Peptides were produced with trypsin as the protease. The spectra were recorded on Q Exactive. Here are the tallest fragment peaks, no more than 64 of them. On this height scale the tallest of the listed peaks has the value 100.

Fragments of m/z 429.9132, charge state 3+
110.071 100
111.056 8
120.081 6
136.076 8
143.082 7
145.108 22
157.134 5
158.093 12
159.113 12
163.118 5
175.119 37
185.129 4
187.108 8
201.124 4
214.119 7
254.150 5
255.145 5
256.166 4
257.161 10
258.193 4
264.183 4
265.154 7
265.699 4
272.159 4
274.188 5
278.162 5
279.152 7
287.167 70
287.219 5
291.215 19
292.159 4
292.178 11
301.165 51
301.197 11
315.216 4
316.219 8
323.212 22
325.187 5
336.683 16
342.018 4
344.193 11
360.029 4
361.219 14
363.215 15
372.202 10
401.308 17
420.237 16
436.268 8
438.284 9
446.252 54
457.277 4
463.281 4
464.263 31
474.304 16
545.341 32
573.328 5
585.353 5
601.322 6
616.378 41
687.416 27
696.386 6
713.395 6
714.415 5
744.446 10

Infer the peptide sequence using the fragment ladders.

A precursor at m/z 429.9132 with charge 3+ means a neutral mass of 1286.718 Da.

In the y series, reading runs from the C-terminus and begins at water plus a proton (19.018):
y1 175.119: +156.101 = R
y2 274.188: +99.069 = V
y3 361.219: +87.031 = S
y4 474.304: +113.085 = L/I
y5 545.341: +71.037 = A
y6 616.378: +71.037 = A
y7 687.416: +71.038 = A
Remaining mass between the last y ion and MH+: 600.31 = a gap (residues unknown)

The b ions, taken from the N-terminus, build up from a proton (1.007):
b1 292.178: +291.171 = F with the terminal +144.10
b2 363.215: +71.037 = A
b3 464.263: +101.048 = T
b4 601.322: +137.059 = H

It matches [+144.1021]-FATHAAALSVR, which is 1286.722 Da by calculation. The ladders do not distinguish L from I.

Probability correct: 0.99
Ion assignments: 110.071 [imm. H] | 120.081 [imm. F] | 143.082 [internal AA] | 145.108 [whole tag] | 157.134 [internal AL-CO] | 158.093 [y1-NH3] | 159.113 [internal SV-CO] | 175.119 [y1] | 185.129 [internal AL] | 187.108 [internal SV] | 201.124 [internal LS] | 214.119 [internal AAA] | 254.150 [internal ALS-H2O] | 256.166 [internal AAL] | 257.161 [y2-NH3] | 264.183 [a1] | 272.159 [internal ALS] | 274.188 [y2] | 292.159 [b4-H2O++] | 292.178 [b1] | 301.165 [b4++] | 336.683 [b5++] | 344.193 [y3-NH3] | 361.219 [y3] | 363.215 [b2] | 372.202 [b6++] | 436.268 [a3] | 446.252 [b3-H2O] | 457.277 [y4-NH3] | 464.263 [b3] | 474.304 [y4] | 545.341 [y5] | 573.328 [a4] | 601.322 [b4] | 616.378 [y6] | 687.416 [y7]